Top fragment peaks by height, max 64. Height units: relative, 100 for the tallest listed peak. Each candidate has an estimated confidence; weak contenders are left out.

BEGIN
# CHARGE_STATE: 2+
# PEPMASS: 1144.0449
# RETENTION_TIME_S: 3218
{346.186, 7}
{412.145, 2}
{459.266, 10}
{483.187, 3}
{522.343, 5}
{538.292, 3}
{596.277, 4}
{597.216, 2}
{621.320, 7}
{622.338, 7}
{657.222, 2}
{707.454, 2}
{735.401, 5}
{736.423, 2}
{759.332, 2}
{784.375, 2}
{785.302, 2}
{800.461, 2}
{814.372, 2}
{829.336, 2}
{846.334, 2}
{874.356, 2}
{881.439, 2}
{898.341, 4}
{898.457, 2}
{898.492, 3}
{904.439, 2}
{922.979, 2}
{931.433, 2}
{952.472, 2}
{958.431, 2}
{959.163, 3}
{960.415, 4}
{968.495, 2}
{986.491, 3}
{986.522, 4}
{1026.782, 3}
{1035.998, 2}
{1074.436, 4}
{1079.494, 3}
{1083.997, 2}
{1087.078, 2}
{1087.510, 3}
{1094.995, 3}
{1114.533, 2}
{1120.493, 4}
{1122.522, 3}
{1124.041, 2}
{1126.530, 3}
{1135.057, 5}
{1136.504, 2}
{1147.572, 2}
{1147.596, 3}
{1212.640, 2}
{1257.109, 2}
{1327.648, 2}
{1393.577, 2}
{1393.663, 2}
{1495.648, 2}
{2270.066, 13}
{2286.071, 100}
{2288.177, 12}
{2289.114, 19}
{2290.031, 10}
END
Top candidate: N[Deamidated]TN[Deamidated]GQAMQIDNLSYIYLGNR
Est. probability: 0.30
Alternative assignments: N[Deamidated]TNGQAMQIDNLSYIYLGNR via the M+1 peak [0.15]; NTNGQAMQ[Deamidated]IDNLSYIYLGNR via the M+1 peak [0.10]; N[Deamidated]TNGQ[Deamidated]AMQIDNLSYIYLGNR [0.10]
Observed mass: 2286.075 Da
Peak assignments for the leading candidate:
* 459.266 = y4
* 346.186 = y3
* 622.338 = y5
* 735.401 = y6
* 960.415 = b9
* 898.492 = y7
* 881.439 = y7-NH3
* 968.495 = y8-NH3
* 1327.648 = y11
* 1035.998 = y18^2
* 1212.640 = y10

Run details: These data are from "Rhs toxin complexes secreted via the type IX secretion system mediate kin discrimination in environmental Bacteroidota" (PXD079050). Sample from Chryseobacterium nematophagum. The sample: material: culture supernatant (secreted proteins); genotype: wild type; time: overnight culture; extract: TCA precipitation. Digestion of the proteins employed trypsin. Instrument of acquisition: timsTOF HT.